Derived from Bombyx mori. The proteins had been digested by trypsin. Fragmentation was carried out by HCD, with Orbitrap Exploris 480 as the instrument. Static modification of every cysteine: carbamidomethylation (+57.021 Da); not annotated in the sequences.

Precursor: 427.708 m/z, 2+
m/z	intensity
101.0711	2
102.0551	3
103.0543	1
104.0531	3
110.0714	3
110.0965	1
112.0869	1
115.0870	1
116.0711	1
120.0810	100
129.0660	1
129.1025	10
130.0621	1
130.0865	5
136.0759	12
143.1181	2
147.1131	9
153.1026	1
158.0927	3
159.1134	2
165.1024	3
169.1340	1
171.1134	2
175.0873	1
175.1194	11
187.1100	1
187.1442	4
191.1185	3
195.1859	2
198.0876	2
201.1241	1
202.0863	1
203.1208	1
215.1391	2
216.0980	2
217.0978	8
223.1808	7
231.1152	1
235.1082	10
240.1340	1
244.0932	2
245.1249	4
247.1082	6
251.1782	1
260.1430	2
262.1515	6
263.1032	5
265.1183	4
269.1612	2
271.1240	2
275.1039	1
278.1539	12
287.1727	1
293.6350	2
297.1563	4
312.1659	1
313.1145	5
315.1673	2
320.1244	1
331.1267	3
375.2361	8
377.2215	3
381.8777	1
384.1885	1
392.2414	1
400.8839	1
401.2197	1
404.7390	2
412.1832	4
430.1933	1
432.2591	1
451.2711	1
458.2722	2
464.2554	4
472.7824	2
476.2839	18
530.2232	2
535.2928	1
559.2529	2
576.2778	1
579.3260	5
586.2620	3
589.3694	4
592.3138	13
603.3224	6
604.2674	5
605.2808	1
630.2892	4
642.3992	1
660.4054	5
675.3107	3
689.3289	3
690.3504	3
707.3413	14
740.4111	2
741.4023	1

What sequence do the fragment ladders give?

The uncharged mass of the precursor at m/z 427.708 (2+) is 853.401 Da.

Reading the y ions from the C-terminus, with water plus a proton (19.018) as the start:
y1 147.1131: +128.0953 = K
y2 278.1539: +131.0408 = M
y3 377.2215: +99.0676 = V
y4 464.2554: +87.0339 = S
y5 535.2928: +71.0374 = A
y6 592.3138: +57.0210 = G
y7 707.3413: +115.0275 = D
From the final y ion to the full peptide (MH+): 147.07 = F

b ions, from the N-terminus, starting at a proton (1.007):
b2 263.1032: +262.0959 = a gap that could be D + F, or M + M
b3 320.1244: +57.0212 = G

The sequence assigned to this spectrum is FDGASVMK, and its computed mass is 853.400 Da.

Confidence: 99%
Peak labels: 101.0711 = GA-28 internal | 104.0531 = imm(M) | 120.0810 = imm(F) | 129.0660 = GA internal | 129.1025 = y1-18 | 130.0865 = y1-17 | 147.1131 = y1 | 159.1134 = SV-28 internal | 187.1100 = SV internal | 198.0876 = GAS-18 internal | 203.1208 = VM-28 internal | 216.0980 = GAS internal | 231.1152 = VM internal | 235.1082 = a2 | 244.0932 = DGA internal | 260.1430 = y2-18 | 263.1032 = b2 | 278.1539 = y2 | 315.1673 = GASV internal | 320.1244 = b3 | 331.1267 = DGAS internal | 377.2215 = y3 | 464.2554 = y4 | 535.2928 = y5 | 559.2529 = b6-18 | 592.3138 = y6 | 689.3289 = y7-18 | 707.3413 = y7